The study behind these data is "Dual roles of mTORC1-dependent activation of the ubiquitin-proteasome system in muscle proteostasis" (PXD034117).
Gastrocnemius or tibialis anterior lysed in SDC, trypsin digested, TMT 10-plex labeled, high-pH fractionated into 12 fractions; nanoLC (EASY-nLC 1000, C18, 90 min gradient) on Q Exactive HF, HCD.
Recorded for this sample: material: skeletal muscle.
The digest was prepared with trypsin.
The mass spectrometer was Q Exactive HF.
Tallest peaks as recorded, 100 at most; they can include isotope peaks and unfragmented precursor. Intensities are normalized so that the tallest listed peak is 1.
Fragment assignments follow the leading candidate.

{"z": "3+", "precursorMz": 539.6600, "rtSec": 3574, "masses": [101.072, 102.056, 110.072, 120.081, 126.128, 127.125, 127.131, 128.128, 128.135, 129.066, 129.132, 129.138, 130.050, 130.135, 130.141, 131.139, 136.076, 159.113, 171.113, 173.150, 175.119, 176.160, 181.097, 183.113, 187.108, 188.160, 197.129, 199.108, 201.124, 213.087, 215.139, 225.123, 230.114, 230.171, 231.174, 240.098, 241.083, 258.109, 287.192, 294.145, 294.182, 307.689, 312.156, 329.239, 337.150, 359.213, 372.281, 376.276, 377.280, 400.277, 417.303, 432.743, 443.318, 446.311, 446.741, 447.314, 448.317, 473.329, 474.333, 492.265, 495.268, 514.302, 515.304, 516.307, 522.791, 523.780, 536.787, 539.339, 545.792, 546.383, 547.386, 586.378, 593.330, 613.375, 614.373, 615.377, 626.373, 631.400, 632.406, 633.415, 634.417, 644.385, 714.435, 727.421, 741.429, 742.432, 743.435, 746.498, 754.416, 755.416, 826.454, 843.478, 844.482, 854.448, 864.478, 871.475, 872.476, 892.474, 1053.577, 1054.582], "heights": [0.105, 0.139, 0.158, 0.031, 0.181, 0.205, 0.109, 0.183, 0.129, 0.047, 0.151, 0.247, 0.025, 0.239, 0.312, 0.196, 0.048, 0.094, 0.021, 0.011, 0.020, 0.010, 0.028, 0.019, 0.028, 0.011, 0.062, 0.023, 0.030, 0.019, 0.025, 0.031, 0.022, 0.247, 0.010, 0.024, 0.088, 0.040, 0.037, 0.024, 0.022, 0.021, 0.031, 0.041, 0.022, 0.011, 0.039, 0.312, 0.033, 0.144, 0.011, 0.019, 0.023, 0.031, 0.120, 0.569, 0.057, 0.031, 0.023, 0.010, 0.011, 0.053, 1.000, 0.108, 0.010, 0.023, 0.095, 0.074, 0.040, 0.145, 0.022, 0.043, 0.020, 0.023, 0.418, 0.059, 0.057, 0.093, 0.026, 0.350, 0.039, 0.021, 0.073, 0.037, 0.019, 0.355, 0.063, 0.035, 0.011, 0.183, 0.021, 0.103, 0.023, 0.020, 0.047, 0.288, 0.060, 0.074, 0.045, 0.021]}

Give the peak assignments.
376.276 is y1, 447.314 is y2, 546.383 is y3, 633.415 is y4, 746.498 is y5, 287.192 is b1, 400.277 is b2, 515.304 is b3, 614.373 is b4, 742.432 is b5, 871.475 is b6, 854.448 is b6-NH3, 1053.577 is b8-H2O, 372.281 is a2, 586.378 is a4, 714.435 is a5, 843.478 is a6, 159.113 is internal SV-CO, 171.113 is internal VA, 183.113 is internal IS-H2O, 187.108 is internal SV, 201.124 is internal IS, 230.114 is internal QE-CO, 240.098 is internal QE-H2O, 258.109 is internal QE, 101.072 is Imm-Q, 102.056 is Imm-E, 230.171 is whole tag, 126.128 is tag reporter, 127.125 is tag reporter, 127.131 is tag reporter, 128.128 is tag reporter, 128.135 is tag reporter, 129.132 is tag reporter, 129.138 is tag reporter, 130.135 is tag reporter, 130.141 is tag reporter, 131.139 is tag reporter, 231.174 is whole tag M+1, 377.280 is y1 M+1, 448.317 is y2 M+1, 516.307 is b3 M+1, 547.386 is y3 M+1, 615.377 is b4 M+1, 634.417 is y4 M+1, 743.435 is b5 M+1, 844.482 is a6 M+1, 872.476 is b6 M+1, 1054.582 is b8-H2O M+1

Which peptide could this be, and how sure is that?
- (+229.16)-GLDVQEISVAK(+229.16): 0.99